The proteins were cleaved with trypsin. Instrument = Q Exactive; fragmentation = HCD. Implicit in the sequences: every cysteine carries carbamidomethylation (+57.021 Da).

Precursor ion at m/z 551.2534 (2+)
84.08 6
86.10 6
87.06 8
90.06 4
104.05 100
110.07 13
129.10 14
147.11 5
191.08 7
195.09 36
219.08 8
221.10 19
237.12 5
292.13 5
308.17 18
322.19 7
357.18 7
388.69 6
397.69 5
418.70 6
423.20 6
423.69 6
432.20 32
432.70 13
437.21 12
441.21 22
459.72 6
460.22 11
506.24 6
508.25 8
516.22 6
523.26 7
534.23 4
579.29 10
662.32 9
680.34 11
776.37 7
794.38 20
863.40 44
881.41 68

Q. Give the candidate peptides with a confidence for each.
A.
1) ALHGEATNSMA (confidence 99%)

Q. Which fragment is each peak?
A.
86.10	immonium L/I
87.06	immonium N
90.06	y1
104.05	immonium M
110.07	immonium H
191.08	int. SM-CO
195.09	int. HG
219.08	int. SM
221.10	y2
308.17	int. LHG
322.19	b3
388.69	b8-H2O++
397.69	b8++
432.20	b9-H2O++
432.70	b9-NH3++
441.21	b9++
508.25	b5
579.29	b6
662.32	b7-H2O
680.34	b7
776.37	b8-H2O
794.38	b8
863.40	b9-H2O
881.41	b9

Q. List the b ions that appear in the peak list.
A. b3, b5, b6, b7, b8 and b9.

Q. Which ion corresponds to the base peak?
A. m/z 104.05, ion immonium M, the immonium ion of methionine.

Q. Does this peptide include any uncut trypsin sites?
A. No, none.